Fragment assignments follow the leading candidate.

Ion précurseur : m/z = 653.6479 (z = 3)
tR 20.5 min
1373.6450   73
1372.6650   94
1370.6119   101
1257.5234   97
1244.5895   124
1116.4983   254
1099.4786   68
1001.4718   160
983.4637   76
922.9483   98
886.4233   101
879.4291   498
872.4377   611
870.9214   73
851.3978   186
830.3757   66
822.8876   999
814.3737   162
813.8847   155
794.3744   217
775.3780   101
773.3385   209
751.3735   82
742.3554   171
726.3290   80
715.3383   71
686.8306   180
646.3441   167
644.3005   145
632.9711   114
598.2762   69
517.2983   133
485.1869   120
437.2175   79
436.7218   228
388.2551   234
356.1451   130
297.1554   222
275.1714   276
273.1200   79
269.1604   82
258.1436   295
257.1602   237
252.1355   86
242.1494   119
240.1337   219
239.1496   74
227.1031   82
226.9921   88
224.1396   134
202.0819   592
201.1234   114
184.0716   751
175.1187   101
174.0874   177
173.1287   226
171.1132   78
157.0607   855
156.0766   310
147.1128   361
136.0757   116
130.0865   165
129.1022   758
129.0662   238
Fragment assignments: {"129.0662": "internal GA", "129.1022": "y1-H2O", "130.0865": "y1-NH3", "147.1128": "y1", "171.1132": "internal LG", "173.1287": "internal SL-CO", "174.0874": "a2", "184.0716": "b2-H2O", "201.1234": "internal SL", "202.0819": "b2", "227.1031": "internal EP", "242.1494": "internal LQ", "257.1602": "y2-H2O", "258.1436": "y2-NH3", "273.1200": "internal GSQ", "275.1714": "y2", "297.1554": "b3-H2O", "356.1451": "internal EPE", "388.2551": "y3", "436.7218": "y7++", "485.1869": "internal EPEE", "517.2983": "y4", "644.3005": "b7", "646.3441": "y5", "686.8306": "y12++", "715.3383": "b8", "726.3290": "internal PEEELQ", "742.3554": "y13-NH3++", "775.3780": "y6", "794.3744": "y14++", "813.8847": "y15-H2O++", "814.3737": "y15-NH3++", "822.8876": "y15++", "870.9214": "y16-NH3++", "872.4377": "y7", "879.4291": "y16++", "922.9483": "y17++", "983.4637": "y8-H2O", "1001.4718": "y8", "1099.4786": "y9-NH3", "1116.4983": "y9", "1244.5895": "y10", "1372.6650": "y12"}
Likeliest peptide: (cam)-GSLGSQGAKDEPEEELQK 90%
Monoisotopic mass: 1957.9229 Da | Intensity explained: 76% | Bond coverage: 16 of 17 | Source protein: Treacle protein (TCOF1, Q13428) | Protein positions: 1406-1423 | Order taken from the database: S5-Q6

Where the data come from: Source species: Homo sapiens. Peptides were generated by digestion with trypsin. Instrument used: Orbitrap Exploris 480. Fragmentation used: HCD.